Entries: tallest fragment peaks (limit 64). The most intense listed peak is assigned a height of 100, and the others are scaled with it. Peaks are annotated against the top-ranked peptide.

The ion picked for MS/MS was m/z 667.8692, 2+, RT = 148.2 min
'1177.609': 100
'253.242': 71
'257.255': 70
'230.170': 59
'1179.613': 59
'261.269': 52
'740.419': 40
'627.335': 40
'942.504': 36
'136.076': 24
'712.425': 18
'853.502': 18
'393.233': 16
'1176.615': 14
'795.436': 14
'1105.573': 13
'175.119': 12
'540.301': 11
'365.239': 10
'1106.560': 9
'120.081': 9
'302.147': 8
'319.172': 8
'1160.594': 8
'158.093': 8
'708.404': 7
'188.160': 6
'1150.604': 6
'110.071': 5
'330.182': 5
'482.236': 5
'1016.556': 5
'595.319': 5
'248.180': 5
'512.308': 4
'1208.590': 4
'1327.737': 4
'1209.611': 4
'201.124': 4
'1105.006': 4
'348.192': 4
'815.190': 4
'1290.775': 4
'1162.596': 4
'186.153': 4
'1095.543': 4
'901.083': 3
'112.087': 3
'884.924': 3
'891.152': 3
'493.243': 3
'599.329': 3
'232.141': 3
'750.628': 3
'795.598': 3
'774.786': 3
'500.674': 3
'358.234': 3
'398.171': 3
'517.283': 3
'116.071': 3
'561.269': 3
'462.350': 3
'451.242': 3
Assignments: y1+ = 175.119, y2+ = 232.141, y3+ = 319.172, y4+ = 482.236, y5+ = 595.319, y6+ = 708.404, y7+ = 795.436, y8+ = 942.504, b1+ = 393.233, b2+ = 540.301, b3+ = 627.335, b4+ = 740.419, b5+ = 853.502, b6+ = 1016.556, y1-NH3+ = 158.093, y3-NH3+ = 302.147, a1+ = 365.239, a2+ = 512.308, a4+ = 712.425, internal-FSI-H2O = 330.182, internal-FSI = 348.192, immonium R-NH3 = 112.087, immonium F = 120.081, immonium Y = 136.076, whole tag = 230.170
Ranked matches:
#1 (+229.16)-YFSIIYSGR (very strong)
Modifications: a TMT 6/10/11-plex tag on the N-terminus
Monoisotopic mass: 1333.7233 Da
Mass error: +0.4 ppm
Bonds covered: 8 of 8
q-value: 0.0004
Measured neutral mass: 1333.724 Da

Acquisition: The sample was obtained from Mytilus galloprovincialis. Gill proteins extracted in urea/thiourea/CHAPS, pooled (4 gills), acetone-precipitated, reduced, alkylated, trypsin-digested, TMT6plex-labelled, high-pH reversed-phase fractionated (8 fractions); nanoLC-MS/MS on an LTQ Orbitrap Elite. The sample: run type: fraction series; material: gills; mixed conditions: control, solvent control (acetone) and TDCPP 10 µg/L at 7 and 28 days; extract: high pH reversed-phase peptide fraction; fraction: fraction 8. Protease: trypsin. Acquired on LTQ Orbitrap Elite.